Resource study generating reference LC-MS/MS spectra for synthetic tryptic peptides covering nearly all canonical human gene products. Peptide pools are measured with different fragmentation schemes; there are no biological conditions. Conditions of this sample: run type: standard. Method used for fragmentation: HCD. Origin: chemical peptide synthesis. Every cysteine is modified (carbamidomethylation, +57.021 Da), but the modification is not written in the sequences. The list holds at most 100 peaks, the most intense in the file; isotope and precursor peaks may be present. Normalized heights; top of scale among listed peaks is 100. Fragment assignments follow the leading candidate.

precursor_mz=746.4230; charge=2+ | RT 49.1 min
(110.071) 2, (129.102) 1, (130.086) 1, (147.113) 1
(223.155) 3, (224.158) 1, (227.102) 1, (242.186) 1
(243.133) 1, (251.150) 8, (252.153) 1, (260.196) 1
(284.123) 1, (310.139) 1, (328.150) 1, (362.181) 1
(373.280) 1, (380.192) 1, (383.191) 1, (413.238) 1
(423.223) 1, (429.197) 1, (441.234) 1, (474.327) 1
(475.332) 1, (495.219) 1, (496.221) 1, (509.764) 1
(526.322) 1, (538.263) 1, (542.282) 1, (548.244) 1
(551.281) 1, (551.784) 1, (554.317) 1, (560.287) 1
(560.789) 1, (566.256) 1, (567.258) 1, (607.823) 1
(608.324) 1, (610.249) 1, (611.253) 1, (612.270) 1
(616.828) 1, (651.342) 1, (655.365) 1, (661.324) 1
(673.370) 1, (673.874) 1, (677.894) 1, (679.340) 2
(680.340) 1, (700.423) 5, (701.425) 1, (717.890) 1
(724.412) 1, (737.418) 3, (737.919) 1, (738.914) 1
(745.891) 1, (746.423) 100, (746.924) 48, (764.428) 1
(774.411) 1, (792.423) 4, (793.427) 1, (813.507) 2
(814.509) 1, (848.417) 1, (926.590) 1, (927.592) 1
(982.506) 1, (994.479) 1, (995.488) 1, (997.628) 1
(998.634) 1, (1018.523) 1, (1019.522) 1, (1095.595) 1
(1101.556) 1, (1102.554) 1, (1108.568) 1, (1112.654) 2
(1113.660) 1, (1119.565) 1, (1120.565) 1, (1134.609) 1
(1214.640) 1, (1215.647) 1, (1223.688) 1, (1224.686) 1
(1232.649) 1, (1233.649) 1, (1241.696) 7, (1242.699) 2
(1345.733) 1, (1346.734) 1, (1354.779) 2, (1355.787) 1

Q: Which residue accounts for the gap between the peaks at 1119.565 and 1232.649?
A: The residue matching the gap of 113.084 is leucine or isoleucine (L/I), residue mass 113.084.

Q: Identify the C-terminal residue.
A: K, lysine.

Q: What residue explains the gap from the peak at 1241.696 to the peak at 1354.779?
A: The interval measures 113.083 and matches leucine or isoleucine (L/I), residue mass 113.084.

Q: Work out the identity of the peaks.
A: y1+ = 147.113 | y2+ = 260.196 | y3+ = 373.280 | y4+ = 474.327 | y6+ = 700.423 | y7+ = 813.507 | y8+ = 926.590 | y9+ = 997.628 | y10+ = 1112.654 | y11+ = 1241.696 | y12+ = 1354.779 | y12++ = 677.894 | b2+ = 251.150 | b3+ = 380.192 | b4+ = 495.219 | b5+ = 566.256 | b6+ = 679.340 | b7+ = 792.423 | b9+ = 1018.523 | b9++ = 509.764 | b10+ = 1119.565 | b10++ = 560.287 | b11+ = 1232.649 | b11++ = 616.828 | b12+ = 1345.733 | b12++ = 673.370 | y1-H2O+ = 129.102 | y1-NH3+ = 130.086 | y2-H2O+ = 242.186 | y11-H2O+ = 1223.688 | b3-H2O+ = 362.181 | b5-H2O+ = 548.244 | b6-H2O+ = 661.324 | b7-H2O+ = 774.411 | b10-H2O+ = 1101.556 | b10-H2O++ = 551.281 | b11-H2O+ = 1214.640 | b11-H2O++ = 607.823 | a2+ = 223.155 | a5+ = 538.263 | a6+ = 651.342 | a7+ = 764.428 | p-H2O++ = 737.418 | p++ = 746.423 | PE internal = 227.102 | LE internal = 243.133 | PET-H2O internal = 310.139 | PET internal = 328.150 | DALL internal = 413.238 | LEDA internal = 429.197 | LPET internal = 441.234 | PETLI internal = 554.317 | Imm-H = 110.071 | a2+ isotope = 224.158 | b2+ isotope = 252.153 | y4+ isotope = 475.332 | b4+ isotope = 496.221 | b10-H2O++ isotope = 551.784 | b10++ isotope = 560.789 | b5+ isotope = 567.258 | b11-H2O++ isotope = 608.324 | b12++ isotope = 673.874 | b6+ isotope = 680.340 | y6+ isotope = 701.425 | p-H2O++ isotope = 737.919 | p++ isotope = 746.924 | b7+ isotope = 793.427 | y7+ isotope = 814.509 | y8+ isotope = 927.592 | y9+ isotope = 998.634 | b9+ isotope = 1019.522 | b10-H2O+ isotope = 1102.554 | y10+ isotope = 1113.660 | b10+ isotope = 1120.565 | b11-H2O+ isotope = 1215.647 | y11-H2O+ isotope = 1224.686 | b11+ isotope = 1233.649 | y11+ isotope = 1242.699 | b12+ isotope = 1346.734 | y12+ isotope = 1355.787

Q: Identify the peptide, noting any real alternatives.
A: HLEDALLPETLIK
Posterior probability: 0.99